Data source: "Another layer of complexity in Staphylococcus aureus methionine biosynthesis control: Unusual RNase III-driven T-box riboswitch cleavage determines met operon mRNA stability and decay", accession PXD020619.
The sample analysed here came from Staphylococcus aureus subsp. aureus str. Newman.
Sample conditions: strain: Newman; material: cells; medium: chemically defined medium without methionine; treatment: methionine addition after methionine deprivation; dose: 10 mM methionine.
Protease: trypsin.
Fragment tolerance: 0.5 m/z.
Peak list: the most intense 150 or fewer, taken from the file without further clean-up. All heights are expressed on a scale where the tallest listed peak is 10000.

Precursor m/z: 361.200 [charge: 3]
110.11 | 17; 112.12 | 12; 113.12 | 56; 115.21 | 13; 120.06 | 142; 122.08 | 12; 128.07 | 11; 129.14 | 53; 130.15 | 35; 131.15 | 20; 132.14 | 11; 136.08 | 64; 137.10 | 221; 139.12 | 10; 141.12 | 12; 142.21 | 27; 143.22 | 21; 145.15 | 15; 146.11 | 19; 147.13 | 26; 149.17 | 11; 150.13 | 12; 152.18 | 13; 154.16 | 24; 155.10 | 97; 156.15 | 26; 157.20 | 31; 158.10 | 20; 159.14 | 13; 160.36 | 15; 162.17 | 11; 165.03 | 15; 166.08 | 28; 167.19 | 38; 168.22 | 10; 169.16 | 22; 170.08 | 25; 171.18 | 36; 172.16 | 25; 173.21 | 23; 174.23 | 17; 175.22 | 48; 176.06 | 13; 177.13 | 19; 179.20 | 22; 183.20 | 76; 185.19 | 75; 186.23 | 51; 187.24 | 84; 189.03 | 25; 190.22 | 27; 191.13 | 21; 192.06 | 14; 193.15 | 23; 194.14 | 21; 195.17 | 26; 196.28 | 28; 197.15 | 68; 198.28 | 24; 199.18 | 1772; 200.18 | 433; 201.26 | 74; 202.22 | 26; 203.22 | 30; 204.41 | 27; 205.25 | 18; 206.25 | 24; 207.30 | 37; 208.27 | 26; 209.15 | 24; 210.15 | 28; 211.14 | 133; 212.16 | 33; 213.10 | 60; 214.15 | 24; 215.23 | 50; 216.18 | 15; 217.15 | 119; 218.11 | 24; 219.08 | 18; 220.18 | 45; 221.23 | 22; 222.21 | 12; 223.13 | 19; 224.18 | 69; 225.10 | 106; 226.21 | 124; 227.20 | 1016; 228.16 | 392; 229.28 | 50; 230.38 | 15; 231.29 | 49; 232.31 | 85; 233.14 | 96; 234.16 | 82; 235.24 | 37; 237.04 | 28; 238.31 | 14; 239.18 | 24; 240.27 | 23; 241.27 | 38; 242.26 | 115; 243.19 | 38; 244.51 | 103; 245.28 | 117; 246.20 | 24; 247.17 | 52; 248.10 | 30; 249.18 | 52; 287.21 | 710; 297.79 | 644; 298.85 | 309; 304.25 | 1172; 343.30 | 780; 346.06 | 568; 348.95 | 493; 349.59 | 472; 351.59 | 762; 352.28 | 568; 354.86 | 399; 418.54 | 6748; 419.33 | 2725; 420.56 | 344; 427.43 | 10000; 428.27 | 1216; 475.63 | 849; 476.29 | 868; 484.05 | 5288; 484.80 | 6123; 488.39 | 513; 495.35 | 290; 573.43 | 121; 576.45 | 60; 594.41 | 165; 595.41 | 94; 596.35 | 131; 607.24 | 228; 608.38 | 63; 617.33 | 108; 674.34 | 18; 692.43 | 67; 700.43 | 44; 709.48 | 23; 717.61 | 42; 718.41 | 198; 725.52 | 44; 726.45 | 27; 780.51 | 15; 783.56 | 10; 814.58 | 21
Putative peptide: LNK(+8.01)TEDFAK(+8.01)
Assignment confidence: 99%
PTMs: a heavy SILAC label on K3 and a heavy SILAC label on K9
Calculated monoisotopic mass: 1080.5786 Da
Cleavages seen: 3 of 8
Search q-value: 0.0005
Organism: Staphylococcus aureus
Observed mass: 1080.578 Da
Residues whose order the peaks leave open: K3-E5, D6-K9
What each peak is: 137.10: y1-18, 297.79: b5^2, 427.43: y7^2, 475.63: y8-18^2, 484.80: y8^2, 488.39: y4